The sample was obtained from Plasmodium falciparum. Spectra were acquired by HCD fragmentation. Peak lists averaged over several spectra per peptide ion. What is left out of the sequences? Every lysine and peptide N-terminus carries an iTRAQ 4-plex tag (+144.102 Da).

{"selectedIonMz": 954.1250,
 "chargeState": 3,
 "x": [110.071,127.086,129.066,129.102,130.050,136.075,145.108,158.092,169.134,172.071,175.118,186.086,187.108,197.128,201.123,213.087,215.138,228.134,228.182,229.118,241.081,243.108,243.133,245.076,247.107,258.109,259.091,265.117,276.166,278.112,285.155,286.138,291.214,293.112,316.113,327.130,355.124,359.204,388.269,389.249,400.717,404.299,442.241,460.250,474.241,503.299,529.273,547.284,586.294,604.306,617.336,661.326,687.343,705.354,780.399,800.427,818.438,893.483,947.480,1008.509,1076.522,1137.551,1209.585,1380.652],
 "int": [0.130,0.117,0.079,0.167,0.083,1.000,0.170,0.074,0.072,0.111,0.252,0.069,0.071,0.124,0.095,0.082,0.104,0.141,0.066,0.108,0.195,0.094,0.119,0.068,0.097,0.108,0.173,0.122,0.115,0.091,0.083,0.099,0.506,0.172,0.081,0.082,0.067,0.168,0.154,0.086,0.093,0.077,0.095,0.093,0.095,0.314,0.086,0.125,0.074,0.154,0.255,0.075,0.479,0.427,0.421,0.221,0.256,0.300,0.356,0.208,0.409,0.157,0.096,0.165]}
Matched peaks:
y1 +R: 175.12
y2 +T: 276.17
y3 +L: 389.25
y5 +NN: 617.34
y6 +Y: 780.40
y7 +I: 893.48
y8 +D: 1008.51
y9 +E: 1137.55
b2 +VD: 359.20
b3 +T: 460.25
b4 +S: 547.28
b5 +G: 604.31
b6 +T: 705.35
b7 +L: 818.44
b8 +E: 947.48
b9 +E: 1076.52
y1-NH3: 158.09
b3-H2O: 442.24
b4-H2O: 529.27
b5-H2O: 586.29
b6-H2O: 687.34
b7-H2O: 800.43
internal-GN: 172.07
internal-NA: 186.09
internal-TL-H2O: 197.13
internal-DI-CO: 201.12
internal-TL: 215.14
internal-NL: 228.13
internal-DI: 229.12
internal-EE-H2O: 241.08
internal-GNA: 243.11
internal-LE: 243.13
internal-ED: 245.08
internal-EE: 259.09
internal-EY-CO: 265.12
internal-YN: 278.11
internal-LGN: 285.16
internal-EY: 293.11
internal-AED: 316.11
imm(Y): 136.08
whole tag: 145.11
Peptide call: VDTSGTLEEYELGNAEDIYNNLTR
Match confidence: 0.99
Mods: only the fixed ones; Chemical formula: C119[13C]3H190N31[15N]O47; Theoretical neutral mass: 2859.3532 Da; Backbone bonds with an ion: 16 of 23; Source protein: Serine-repeat antigen protein 6 (SERA6, Q9TY96); Taxon: Plasmodium falciparum; Stretches of unproven order: V1-D2, Y10-A15